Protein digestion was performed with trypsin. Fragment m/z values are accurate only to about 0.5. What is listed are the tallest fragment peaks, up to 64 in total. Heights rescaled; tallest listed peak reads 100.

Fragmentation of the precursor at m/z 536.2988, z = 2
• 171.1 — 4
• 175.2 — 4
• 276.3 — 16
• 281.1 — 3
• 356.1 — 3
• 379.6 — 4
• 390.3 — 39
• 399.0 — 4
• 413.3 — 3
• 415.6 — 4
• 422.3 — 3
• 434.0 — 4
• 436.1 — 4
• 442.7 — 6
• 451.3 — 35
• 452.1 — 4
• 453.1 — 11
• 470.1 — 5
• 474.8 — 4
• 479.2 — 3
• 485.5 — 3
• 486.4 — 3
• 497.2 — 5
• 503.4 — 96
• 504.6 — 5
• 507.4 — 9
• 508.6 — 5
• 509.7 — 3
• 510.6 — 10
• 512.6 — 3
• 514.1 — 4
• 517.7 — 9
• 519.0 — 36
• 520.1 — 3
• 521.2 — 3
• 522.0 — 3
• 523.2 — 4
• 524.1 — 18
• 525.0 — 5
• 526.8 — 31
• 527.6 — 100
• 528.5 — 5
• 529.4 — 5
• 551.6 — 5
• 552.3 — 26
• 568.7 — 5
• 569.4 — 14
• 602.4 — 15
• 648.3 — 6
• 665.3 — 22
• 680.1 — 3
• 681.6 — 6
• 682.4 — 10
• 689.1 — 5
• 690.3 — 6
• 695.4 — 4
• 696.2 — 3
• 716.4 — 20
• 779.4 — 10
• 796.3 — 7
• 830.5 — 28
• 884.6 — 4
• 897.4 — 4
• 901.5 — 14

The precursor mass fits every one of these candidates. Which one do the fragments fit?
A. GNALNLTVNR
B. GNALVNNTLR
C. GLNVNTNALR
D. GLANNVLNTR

It's D: GLANNVLNTR. b and y ions matched to peaks: 8 for A, 8 for B, 6 for C and 18 for D.

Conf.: high, 99%
Peak annotations: 171.1 -> b2 | 175.2 -> y1 | 276.3 -> y2 | 390.3 -> y3 | 451.3 -> y8 2+ | 503.4 -> y4 | 527.6 -> precursor-H2O 2+ | 552.3 -> b6-NH3 | 569.4 -> b6 | 602.4 -> y5 | 682.4 -> b7 | 716.4 -> y6 | 779.4 -> b8-NH3 | 830.5 -> y7 | 884.6 -> y8-NH3 | 901.5 -> y8